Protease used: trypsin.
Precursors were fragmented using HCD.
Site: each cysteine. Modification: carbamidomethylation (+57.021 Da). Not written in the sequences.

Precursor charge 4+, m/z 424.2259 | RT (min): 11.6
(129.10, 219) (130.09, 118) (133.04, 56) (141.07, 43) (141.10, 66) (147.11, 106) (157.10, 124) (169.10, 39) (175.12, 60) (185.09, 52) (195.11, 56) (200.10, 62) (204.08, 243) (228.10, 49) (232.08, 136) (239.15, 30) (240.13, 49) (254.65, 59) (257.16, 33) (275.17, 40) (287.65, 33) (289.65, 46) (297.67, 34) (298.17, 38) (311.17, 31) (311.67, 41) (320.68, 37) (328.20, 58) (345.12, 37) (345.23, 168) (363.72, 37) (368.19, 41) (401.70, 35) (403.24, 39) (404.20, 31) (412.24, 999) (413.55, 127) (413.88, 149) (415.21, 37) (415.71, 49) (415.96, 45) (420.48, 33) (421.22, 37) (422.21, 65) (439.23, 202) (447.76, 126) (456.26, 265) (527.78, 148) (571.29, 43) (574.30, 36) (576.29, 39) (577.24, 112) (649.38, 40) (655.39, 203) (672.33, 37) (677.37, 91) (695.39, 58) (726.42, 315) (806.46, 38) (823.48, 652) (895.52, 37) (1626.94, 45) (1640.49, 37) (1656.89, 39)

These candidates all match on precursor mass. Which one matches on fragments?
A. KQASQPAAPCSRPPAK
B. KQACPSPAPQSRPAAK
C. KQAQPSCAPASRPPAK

Result: C, KQAQPSCAPASRPPAK. Matching b and y ions: 6 for A, 3 for B and 15 for C.

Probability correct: 99%
Matched peaks: 129.10: y1-18 | 130.09: y1-17 | 133.04: C(cam) immonium | 141.10: AP-28 internal | 147.11: y1 | 157.10: PS-28 internal | 169.10: AP internal | 185.09: PS internal | 195.11: PP internal | 200.10: QA internal | 204.08: CA-28 internal | 232.08: CA internal | 239.15: b2-18 | 240.13: b2-17 | 257.16: b2 | 275.17: y8^3+ | 311.17: b3-17 | 311.67: b6-18^2+ | 320.68: b6^2+ | 328.20: b3 | 345.12: PSC internal | 363.72: y7^2+ | 403.24: y8-18^2+ | 412.24: y8^2+ | 413.55: y12^3+ | 413.88: y12^3+ isotope | 439.23: b4-17 | 447.76: y9^2+ | 456.26: b4 | 527.78: y10^2+ | 571.29: y11^2+ | 655.39: y6 | 726.42: y7 | 806.46: y8-17 | 823.48: y8